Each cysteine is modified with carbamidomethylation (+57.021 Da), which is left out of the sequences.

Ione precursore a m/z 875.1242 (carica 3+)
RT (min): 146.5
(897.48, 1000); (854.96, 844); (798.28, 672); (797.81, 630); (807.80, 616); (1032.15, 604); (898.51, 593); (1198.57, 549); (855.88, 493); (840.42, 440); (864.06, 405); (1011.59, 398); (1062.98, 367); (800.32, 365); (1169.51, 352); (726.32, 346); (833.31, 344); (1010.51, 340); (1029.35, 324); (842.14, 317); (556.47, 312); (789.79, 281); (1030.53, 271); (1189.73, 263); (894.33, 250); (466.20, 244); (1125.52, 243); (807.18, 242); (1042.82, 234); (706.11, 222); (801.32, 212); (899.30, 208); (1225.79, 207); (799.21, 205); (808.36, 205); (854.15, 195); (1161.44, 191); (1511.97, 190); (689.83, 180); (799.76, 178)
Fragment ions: 726.32: y6 | 840.42: y7 | 1010.51: y9 | 556.47: y10++ | 706.11: y13++ | 798.28: y15++ | 1042.82: y20++ | 807.80: b16++ | 864.06: b17++ | 1011.59: b10-H2O | 854.96: b17-H2O++ | 897.48: y8 or y17++
Interpretation: TKPIVFSGAQPSGELTIGNYM[Oxidation]GALR - probable, 90%
Modified residues: oxidation on M21
Chemical formula: C116H187N31O36S
Calculated monoisotopic mass: 2622.3476 Da
Mass error: +1.2 ppm
Backbone bonds with an ion: 8 of 24
Source protein: Tryptophan--tRNA ligase (trpS, P67589)
Location: 2-26
Precursor neutral mass: 2622.351 Da
Order not shown by the fragments: T1-V5, F6-Q10, P11-S12, G13-L15, Y20-R25

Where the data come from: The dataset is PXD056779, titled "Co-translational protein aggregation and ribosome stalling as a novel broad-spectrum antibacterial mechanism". The origin of the sample is Escherichia coli. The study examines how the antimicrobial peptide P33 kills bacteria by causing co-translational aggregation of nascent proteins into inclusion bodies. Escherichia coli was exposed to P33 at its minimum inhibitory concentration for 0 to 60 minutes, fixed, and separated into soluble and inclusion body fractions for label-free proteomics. Experimental condition: material: cells. The proteins were cleaved with trypsin. Instrument = LTQ Orbitrap Elite. Fragment m/z values are accurate only to about 0.5.